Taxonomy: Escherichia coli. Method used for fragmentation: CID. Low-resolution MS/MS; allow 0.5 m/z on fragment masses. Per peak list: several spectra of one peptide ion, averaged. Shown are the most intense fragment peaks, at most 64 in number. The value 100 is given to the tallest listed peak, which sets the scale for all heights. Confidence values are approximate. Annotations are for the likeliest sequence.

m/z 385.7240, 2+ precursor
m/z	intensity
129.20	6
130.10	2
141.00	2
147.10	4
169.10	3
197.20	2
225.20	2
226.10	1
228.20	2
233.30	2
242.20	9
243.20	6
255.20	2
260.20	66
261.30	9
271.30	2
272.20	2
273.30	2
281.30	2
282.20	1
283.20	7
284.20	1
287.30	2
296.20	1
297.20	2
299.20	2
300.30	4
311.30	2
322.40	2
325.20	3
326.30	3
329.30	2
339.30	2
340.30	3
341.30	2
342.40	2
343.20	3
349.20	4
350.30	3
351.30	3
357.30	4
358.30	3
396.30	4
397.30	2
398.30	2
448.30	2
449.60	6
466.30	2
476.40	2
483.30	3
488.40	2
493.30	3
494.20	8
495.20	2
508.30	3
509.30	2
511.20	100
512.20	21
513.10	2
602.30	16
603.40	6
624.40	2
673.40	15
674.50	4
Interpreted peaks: 129.20: y1-H2O; 147.10: y1; 169.10: b2; 242.20: y2-H2O; 260.20: y2; 283.20: b3; 357.30: y3-H2O; 396.30: b4; 483.30: a5; 488.40: y4; 493.30: b5-H2O; 494.20: b5-NH3; 495.20: b5-NH3 isotope; 511.20: b5; 512.20: b5 isotope; 602.30: y5; 603.40: y5 isotope; 673.40: y6; 674.50: y6 isotope
Match: PANLDLK - 99%
PTMs: none
Calculated monoisotopic mass: 769.4334 Da
Residues the ladder does not order: none